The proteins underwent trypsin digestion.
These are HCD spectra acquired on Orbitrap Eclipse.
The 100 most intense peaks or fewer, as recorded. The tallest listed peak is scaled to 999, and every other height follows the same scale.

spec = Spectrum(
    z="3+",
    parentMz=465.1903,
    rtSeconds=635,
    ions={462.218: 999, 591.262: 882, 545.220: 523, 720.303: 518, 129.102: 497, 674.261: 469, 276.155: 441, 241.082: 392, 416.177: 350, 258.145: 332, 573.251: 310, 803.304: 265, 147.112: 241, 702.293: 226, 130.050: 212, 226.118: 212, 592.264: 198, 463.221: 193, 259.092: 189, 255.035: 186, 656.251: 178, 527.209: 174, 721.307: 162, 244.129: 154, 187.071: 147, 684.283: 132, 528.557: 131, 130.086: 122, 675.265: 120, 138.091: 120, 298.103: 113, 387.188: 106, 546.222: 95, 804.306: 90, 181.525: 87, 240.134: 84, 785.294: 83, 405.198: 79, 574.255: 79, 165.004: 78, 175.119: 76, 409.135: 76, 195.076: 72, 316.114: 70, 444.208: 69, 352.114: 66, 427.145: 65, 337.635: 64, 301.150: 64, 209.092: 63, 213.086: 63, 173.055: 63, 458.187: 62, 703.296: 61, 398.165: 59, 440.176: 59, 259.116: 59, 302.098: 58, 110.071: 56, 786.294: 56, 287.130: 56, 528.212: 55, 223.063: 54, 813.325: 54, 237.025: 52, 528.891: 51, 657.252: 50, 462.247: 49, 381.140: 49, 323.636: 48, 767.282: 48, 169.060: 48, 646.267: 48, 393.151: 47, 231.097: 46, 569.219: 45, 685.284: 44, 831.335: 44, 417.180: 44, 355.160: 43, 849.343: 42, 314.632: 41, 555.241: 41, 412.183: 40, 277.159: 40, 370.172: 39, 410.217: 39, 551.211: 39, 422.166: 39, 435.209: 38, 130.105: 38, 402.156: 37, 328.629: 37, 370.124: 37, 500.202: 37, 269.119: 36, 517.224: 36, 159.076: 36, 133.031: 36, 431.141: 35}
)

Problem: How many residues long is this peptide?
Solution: 12 residues.

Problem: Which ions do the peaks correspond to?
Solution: 462.218 y4, 591.262 y5, 545.220 b5, 720.303 y6, 129.102 y1-H2O, 674.261 b6, 276.155 y2, 241.082 int(EE-H2O), 416.177 b4, 258.145 y2-H2O, 573.251 y5-H2O, 803.304 b7, 147.112 y1, 702.293 y6-H2O, 226.118 b2-H2O, 592.264 y5 iso1, 463.221 y4 iso1, 259.092 int(EE), 656.251 b6-H2O, 527.209 b5-H2O, 721.307 y6 iso1, 244.129 b2, 187.071 int(EG), 130.086 y1-NH3, 675.265 b6 iso1, 298.103 int(EEG-H2O), 387.188 y3-H2O, 546.222 b5 iso1, 804.306 b7 iso1, 785.294 b7-H2O, 405.198 y3, 574.255 y5-H2O iso1, 316.114 int(EEG), 444.208 y4-H2O, 337.635 b6^2+, 301.150 b3, 173.055 int(GD), 703.296 y6-H2O iso1, 398.165 b4-H2O, 302.098 int(GDE), 786.294 b7-H2O iso1, 287.130 y5-H2O^2+, 528.212 b5-H2O iso1, 657.252 b6-H2O iso1, 169.060 int(EG-H2O), 646.267 a6, 393.151 b7-H2O^2+, 231.097 int(EE-CO), 831.335 y7-H2O, 417.180 b4 iso1, 849.343 y7, 277.159 y2 iso1, 130.105 y1-H2O iso1, 402.156 b7^2+, 328.629 b6-H2O^2+, 517.224 a5, 159.076 int(EG-CO), 431.141 int(GDEE)

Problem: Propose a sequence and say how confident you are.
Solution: DKGDEEEEGEEK (firm, 99%)

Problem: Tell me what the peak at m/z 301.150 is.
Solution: The peak at m/z 301.150 comes from b3, that is, the first 3 residues (DKG), charge 1+.

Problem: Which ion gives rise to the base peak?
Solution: m/z 462.218: y4, the last 4 residues (GEEK), charge 1+.